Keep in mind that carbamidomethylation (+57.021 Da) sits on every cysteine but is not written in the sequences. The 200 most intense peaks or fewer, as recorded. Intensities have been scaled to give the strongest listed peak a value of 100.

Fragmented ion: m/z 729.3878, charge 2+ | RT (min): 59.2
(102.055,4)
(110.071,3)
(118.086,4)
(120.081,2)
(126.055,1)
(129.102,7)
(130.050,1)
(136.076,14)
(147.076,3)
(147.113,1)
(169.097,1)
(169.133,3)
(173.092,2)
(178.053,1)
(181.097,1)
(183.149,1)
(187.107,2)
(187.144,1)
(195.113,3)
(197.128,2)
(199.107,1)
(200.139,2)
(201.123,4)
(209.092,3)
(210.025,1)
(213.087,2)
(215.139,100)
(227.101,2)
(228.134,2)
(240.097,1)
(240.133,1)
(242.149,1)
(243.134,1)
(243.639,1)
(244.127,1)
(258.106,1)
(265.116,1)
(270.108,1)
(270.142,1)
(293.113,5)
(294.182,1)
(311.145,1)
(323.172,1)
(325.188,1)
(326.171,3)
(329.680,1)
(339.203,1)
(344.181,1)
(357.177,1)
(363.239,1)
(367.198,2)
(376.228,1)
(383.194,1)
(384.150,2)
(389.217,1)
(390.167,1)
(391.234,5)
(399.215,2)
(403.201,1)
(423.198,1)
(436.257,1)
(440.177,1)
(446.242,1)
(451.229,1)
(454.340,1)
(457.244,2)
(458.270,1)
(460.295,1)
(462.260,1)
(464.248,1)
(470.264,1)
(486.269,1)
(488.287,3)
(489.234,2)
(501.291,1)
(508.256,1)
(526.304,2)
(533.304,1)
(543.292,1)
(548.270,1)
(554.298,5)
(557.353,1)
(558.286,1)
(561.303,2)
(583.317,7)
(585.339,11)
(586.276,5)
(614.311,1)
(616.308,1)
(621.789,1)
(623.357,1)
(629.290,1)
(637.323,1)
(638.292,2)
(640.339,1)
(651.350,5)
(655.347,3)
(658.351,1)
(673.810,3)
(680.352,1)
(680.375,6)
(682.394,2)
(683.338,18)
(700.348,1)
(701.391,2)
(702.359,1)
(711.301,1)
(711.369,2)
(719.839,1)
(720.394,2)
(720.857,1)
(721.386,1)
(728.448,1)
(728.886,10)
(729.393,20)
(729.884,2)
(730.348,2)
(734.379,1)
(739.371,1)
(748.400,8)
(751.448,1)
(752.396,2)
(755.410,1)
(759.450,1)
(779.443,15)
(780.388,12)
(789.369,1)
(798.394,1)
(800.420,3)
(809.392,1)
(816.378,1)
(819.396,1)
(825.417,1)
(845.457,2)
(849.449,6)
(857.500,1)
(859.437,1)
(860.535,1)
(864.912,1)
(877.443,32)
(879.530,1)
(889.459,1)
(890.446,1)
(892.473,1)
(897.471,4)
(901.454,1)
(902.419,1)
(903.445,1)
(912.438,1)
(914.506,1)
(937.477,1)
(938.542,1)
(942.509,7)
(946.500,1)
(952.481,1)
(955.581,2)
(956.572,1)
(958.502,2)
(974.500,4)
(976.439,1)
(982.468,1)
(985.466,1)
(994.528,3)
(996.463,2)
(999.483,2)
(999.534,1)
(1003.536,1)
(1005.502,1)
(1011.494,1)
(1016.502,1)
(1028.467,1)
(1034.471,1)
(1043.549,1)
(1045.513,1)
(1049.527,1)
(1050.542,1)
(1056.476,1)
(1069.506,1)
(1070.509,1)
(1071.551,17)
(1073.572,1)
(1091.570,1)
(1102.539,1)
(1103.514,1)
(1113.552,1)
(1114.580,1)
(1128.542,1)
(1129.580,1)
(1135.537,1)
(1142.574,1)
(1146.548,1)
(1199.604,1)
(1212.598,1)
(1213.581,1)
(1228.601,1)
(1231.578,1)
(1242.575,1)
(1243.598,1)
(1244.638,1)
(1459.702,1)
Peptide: TAPPPPPPPVYEPV (almost certain)
Elemental formula: C71H104N14O19 | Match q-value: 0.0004 | Taxon: Mus musculus | Stretches of unproven order: T1-A2, P9-Y11
Labelled peaks: 102.06 (immonium E), 118.09 (y1), 136.08 (immonium Y), 173.09 (b2), 197.13 (y2-18), 215.14 (y2), 242.15 (a3), 270.14 (b3), 294.18 (internal PPV), 326.17 (y3-18), 339.20 (a4), 344.18 (y3), 367.20 (b4), 389.22 (internal PPPP), 390.17 (internal YEP), 391.23 (internal PPPV), 436.26 (a5), 446.24 (b5-18), 457.24 (internal PPVY), 464.25 (b5), 486.27 (internal PPPPP), 488.29 (internal PPPPV), 489.23 (y4-18), 533.30 (a6), 543.29 (b6-18), 554.30 (internal PPPVY), 561.30 (b6), 585.34 (internal PPPPPV), 640.34 (b7-18), 651.35 (internal PPPPVY), 658.35 (b7), 683.34 (internal PPPVYE), 755.41 (b8), 800.42 (y7), 897.47 (y8), 994.53 (y9), 1073.57 (y10-18), 1091.57 (y10)

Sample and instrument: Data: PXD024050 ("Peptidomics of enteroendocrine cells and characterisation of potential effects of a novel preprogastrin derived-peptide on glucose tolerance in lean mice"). Origin (species): Mus musculus. FACS-sorted cells or tissue homogenised in 6 M guanidine HCl, 80% acetonitrile precipitation, HLB µElution SPE, reduction and alkylation; nano-flow LC-MS/MS on Q Exactive Plus, data-dependent acquisition, PEAKS identification. No protease digestion was performed before the peptides were measured.